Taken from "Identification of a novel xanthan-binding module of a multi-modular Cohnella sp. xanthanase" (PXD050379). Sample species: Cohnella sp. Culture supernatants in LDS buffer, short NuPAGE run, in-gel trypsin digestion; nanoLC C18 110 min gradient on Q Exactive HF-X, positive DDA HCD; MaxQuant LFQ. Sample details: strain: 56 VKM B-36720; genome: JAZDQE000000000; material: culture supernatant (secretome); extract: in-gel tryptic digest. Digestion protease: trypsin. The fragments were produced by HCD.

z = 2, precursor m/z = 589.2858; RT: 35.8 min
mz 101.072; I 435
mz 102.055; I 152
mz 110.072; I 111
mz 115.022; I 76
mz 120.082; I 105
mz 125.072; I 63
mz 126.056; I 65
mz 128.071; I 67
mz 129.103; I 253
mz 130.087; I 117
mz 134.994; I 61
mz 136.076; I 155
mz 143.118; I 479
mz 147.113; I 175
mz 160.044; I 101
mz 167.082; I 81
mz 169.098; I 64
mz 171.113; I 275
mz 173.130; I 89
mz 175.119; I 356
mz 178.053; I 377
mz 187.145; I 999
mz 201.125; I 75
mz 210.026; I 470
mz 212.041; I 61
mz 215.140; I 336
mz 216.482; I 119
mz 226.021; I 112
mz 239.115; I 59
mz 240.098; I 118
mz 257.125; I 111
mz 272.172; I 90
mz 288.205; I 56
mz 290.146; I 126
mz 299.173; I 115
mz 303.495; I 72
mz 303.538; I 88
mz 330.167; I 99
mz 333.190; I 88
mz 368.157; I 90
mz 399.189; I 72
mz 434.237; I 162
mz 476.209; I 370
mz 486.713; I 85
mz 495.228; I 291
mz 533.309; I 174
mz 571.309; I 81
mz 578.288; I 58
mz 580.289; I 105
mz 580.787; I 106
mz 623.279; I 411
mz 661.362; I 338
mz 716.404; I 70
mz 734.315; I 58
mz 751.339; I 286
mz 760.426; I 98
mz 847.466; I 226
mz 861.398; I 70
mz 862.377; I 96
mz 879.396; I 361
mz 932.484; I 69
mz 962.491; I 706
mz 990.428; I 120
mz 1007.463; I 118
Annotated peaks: 175.12 y1; 290.15 y2; 476.21 y4; 623.28 y5; 751.34 y6; 879.40 y7; 1007.46 y8; 171.11 b2; 299.17 b3; 734.32 y6-NH3; 862.38 y7-NH3; 990.43 y8-NH3; 495.23 y8-H2O 2+; 143.12 a2; 101.07 imm(Q); 102.06 imm(E); 120.08 imm(F)
Peptide call: GLQQQFGEDR
Confidence: confident
Formula: C49H76N16O18
Mass error: +4.0 ppm
Intensity explained: 36%
Bond coverage: 7 of 9
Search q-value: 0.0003
Protein match: Alpha-ketoacid dehydrogenase subunit beta (KB449_10445, A0ABT6THG0)
Residues: 43-52
Precursor neutral mass: 1176.557 Da